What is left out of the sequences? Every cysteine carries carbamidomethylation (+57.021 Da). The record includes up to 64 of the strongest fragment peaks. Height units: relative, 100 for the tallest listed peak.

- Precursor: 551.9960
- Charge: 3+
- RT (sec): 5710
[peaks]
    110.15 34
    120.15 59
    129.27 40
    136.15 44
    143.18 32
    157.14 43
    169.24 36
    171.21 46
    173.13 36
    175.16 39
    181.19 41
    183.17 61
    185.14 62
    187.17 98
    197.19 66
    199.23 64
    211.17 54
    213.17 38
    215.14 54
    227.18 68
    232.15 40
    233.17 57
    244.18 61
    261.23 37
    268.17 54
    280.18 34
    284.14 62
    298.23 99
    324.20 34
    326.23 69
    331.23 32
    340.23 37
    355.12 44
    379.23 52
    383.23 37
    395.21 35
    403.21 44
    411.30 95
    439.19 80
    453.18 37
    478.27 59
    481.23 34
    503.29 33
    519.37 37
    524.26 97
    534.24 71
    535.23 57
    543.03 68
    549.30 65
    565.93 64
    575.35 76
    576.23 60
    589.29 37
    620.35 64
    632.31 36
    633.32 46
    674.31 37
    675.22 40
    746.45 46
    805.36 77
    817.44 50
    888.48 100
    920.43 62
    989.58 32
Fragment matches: no assignments
Peptide: no reliable match
Precursor neutral mass: 1652.966 Da

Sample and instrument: Sample source (organism): Salmonella phage SPN3US. The sample: material: cells; medium: M9CA medium with glucose. enzyme=trypsin. Spectrometer: Orbitrap Fusion Lumos. Low-resolution MS/MS; allow 0.5 m/z on fragment masses.